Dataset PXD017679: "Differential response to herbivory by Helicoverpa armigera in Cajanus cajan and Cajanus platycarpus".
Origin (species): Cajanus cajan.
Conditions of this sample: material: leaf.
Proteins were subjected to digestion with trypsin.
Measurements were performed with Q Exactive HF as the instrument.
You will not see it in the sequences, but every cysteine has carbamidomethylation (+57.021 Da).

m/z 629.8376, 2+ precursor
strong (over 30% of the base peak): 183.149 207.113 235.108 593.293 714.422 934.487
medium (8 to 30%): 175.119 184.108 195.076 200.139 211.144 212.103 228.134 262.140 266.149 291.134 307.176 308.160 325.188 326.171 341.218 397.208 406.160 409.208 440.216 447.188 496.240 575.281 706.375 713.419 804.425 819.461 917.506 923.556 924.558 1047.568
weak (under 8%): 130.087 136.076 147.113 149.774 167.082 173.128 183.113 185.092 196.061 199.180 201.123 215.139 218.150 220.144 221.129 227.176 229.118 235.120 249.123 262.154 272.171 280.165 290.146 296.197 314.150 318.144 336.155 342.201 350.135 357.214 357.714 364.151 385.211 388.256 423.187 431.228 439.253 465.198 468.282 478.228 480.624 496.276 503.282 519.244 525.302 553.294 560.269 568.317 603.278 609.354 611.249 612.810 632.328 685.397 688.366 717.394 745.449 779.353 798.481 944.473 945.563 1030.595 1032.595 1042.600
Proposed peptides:
#1 NPLDILPSFDK - 99%
Modifications: none; Formula: C58H91N13O18; Theoretical neutral mass: 1257.6605 Da; Share of listed intensity explained: 43%; Bond coverage: 9 of 10; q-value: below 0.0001; Protein match: Branched-chain-amino-acid aminotransferase-like protein 2 (KK1_010501, A0A151TVZ7); Location: 129-139; Measured neutral mass: 1257.661 Da; Order not shown by the fragments: N1-P2
Ion assignments: y_1 +K (147.11); y_2 +D (262.14); y_3 +F (409.21); y_4 +S (496.24); y_5 +P (593.29); y_6 +L (706.38); y_7 +I (819.46); y_8 +D (934.49); y_9 +L (1047.57); b_2 +NP (212.10); b_3 +L (325.19); b_4 +D (440.22); b_5 +I (553.29); y_1-NH3 (130.09); y_4-H2O (478.23); y_5-H2O (575.28); y_6-H2O (688.37); b_2-NH3 (195.08); b_3-H2O (307.18); b_3-NH3 (308.16); b_4-NH3 (423.19); a_2 (184.11); a_5 (525.30); internal PLD (326.17); internal LDI (342.20); internal SFD (350.14); internal PLDI (439.25); internal PSFD (447.19)
Probably co-isolated: SFVPLPLDAVAK (2+), giving y_2 (218.15); b_2 (235.11); y_4 (388.26); b_4 (431.23); y_5 (503.28); y_7 (713.42); y_9 (923.56)